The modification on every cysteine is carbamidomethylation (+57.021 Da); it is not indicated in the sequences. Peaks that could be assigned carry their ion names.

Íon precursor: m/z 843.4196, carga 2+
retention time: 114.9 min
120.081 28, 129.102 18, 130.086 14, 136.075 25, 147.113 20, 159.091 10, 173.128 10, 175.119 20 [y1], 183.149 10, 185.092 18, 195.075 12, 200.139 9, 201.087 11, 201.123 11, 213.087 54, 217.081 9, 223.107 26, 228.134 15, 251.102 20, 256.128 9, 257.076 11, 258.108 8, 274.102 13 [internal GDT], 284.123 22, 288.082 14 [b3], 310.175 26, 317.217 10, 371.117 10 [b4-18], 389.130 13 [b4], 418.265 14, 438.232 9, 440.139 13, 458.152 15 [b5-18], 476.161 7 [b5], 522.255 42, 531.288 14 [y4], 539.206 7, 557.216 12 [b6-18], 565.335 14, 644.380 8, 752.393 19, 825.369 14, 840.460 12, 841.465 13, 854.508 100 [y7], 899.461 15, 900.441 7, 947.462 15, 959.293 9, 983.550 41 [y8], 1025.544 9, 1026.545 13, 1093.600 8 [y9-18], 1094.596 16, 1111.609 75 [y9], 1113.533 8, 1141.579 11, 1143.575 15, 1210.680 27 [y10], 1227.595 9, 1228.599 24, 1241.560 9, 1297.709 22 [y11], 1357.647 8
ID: N[Deamidated]GDTSVQEPLLNLER (prob. 98%)
Formula: C70H116N20O28 | Share of listed intensity explained: 35% | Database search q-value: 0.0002 | Protein's organism: Mus musculus | Neutral mass: 1684.825 Da | Order not fixed by the main ion series: N1-D3, P9-L11, N12-E14

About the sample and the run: In terms of species, the sample is from Mus musculus. Sample conditions: genotype: wild type. Peptides were produced with trypsin as the protease. The instrument was Q Exactive Plus, and the fragmentation method was HCD.